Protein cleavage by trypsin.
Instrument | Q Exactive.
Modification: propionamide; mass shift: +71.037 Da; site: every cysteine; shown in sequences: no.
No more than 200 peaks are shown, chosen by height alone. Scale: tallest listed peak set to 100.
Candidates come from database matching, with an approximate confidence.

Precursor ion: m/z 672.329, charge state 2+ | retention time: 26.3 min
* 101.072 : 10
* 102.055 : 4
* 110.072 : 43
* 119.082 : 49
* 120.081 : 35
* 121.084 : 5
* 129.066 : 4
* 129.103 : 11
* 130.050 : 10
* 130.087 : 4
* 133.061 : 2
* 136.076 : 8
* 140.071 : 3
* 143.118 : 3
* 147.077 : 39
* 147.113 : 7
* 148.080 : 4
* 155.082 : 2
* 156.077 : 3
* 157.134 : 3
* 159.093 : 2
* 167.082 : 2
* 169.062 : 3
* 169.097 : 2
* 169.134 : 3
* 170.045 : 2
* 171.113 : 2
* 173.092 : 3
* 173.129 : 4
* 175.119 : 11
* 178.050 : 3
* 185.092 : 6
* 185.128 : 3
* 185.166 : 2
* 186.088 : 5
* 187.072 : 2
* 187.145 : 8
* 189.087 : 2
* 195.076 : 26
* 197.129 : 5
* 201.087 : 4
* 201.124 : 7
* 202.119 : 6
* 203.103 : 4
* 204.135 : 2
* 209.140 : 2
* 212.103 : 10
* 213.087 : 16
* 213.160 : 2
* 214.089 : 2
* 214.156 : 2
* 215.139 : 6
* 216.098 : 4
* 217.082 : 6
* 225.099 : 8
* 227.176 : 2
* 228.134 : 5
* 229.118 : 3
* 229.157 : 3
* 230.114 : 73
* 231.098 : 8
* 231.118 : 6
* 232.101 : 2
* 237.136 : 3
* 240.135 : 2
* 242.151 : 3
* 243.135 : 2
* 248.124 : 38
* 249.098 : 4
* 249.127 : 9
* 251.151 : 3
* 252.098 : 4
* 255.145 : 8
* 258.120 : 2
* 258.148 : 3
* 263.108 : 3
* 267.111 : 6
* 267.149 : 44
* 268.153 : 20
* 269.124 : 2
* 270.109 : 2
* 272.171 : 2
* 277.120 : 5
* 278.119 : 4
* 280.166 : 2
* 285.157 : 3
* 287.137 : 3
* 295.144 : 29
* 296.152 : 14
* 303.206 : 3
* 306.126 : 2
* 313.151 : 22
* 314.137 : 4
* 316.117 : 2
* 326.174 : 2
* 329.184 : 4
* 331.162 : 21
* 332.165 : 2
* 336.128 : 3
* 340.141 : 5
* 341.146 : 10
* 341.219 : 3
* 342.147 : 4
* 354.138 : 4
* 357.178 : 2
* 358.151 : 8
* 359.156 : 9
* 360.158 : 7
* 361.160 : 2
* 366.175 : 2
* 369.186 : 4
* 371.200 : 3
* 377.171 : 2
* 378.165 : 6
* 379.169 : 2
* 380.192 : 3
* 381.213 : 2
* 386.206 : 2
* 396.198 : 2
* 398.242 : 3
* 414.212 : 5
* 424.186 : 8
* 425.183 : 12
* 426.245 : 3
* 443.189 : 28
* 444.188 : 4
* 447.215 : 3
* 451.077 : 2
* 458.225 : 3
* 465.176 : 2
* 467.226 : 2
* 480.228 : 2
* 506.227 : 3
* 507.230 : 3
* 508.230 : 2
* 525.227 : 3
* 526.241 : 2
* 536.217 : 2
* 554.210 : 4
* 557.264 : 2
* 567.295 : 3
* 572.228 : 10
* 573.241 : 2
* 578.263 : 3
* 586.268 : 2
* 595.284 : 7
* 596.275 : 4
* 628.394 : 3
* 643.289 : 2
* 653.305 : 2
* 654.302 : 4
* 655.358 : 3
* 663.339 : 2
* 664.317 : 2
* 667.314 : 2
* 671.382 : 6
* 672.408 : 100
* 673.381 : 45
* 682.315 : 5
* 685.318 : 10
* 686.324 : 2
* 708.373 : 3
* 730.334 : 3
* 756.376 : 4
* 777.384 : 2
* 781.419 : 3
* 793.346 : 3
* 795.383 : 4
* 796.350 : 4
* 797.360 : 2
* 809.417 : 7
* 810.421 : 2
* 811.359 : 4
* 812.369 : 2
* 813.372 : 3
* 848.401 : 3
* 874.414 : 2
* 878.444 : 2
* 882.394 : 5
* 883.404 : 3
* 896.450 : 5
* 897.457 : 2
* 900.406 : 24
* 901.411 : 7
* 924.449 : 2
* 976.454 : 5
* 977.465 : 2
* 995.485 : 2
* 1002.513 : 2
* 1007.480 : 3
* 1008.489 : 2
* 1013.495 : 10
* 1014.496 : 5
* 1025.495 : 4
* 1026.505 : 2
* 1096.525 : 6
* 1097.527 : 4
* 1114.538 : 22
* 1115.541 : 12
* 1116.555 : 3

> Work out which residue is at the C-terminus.
Alanine, i.e. A.

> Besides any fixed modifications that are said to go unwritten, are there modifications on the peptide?
None to report.

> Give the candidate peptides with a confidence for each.
TQTLSQLEHSEA (firm)

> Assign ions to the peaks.
* 306.126 = y_3
* 443.189 = y_4
* 572.228 = y_5
* 685.318 = y_6
* 813.372 = y_7
* 900.406 = y_8
* 1013.495 = y_9
* 1114.538 = y_10
* 230.114 = b_2
* 331.162 = b_3
* 201.087 = y_2-H2O
* 796.350 = y_7-NH3
* 882.394 = y_8-H2O
* 995.485 = y_9-H2O
* 1096.525 = y_10-H2O
* 212.103 = b_2-H2O
* 213.087 = b_2-NH3
* 313.151 = b_3-H2O
* 314.137 = b_3-NH3
* 202.119 = a_2
* 329.184 = internal LSQ
* 354.138 = internal EHS
* 380.192 = internal LEH
* 458.225 = internal SQLE
* 467.226 = internal LEHS
* 101.072 = imm. Q
* 102.055 = imm. E
* 110.072 = imm. H
* 214.089 = b_2-NH3 M+1
* 231.118 = b_2 M+1
* 332.165 = b_3 M+1
* 444.188 = y_4 M+1
* 686.324 = y_6 M+1
* 797.360 = y_7-NH3 M+1
* 883.404 = y_8-H2O M+1
* 901.411 = y_8 M+1
* 1014.496 = y_9 M+1
* 1097.527 = y_10-H2O M+1
* 1115.541 = y_10 M+1

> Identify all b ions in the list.
b2 and b3.